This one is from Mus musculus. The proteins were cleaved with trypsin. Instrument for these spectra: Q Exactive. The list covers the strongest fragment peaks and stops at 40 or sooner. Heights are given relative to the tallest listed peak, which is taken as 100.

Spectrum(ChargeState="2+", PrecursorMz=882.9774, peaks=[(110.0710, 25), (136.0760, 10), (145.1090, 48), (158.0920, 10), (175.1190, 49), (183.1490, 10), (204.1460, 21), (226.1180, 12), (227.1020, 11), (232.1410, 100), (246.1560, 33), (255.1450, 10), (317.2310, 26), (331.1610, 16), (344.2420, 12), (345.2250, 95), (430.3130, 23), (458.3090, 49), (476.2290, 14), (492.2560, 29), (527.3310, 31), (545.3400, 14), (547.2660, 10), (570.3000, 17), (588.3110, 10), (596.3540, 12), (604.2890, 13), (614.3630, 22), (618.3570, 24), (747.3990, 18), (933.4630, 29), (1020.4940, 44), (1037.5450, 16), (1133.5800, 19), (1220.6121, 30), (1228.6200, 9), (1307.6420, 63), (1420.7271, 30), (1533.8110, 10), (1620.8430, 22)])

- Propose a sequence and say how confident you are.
  [+144.1021]-SILSSLSGEELQTTR (confidence 99%)

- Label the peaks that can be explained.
  - y1+ +R, 175.12
- y5+, 618.36
- y6+ +E, 747.40
- y8+ +GE, 933.46
- y9+ +S, 1020.49
- y10+ +L, 1133.58
- y11+ +S, 1220.61
- y12+ +S, 1307.64
- y13+ +L, 1420.73
- y14+ +I, 1533.81
- b1+ +[+144.1021]-S, 232.14
- b2+ +I, 345.23
- b3+ +L, 458.31
- b4+ +S, 545.34
- y1-NH3+, 158.09
- b4-H2O+, 527.33
- b5-H2O+, 614.36
- a1+, 204.15
- a2+, 317.23
- a3+, 430.31
- internal QTT, 331.16
- intact tag, 145.11

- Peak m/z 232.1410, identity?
  m/z 232.1410 is b1+: the first residue (S), charge 1+.

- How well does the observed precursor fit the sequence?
  Calc. m/z 882.9766, error +0.9 ppm.

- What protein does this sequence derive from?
  Protein FAM114A2 (Fam114a2, Q8VE88), residues 262 to 276.

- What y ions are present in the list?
  y1, y5, y6, y8, y9, y10, y11, y12, y13 and y14.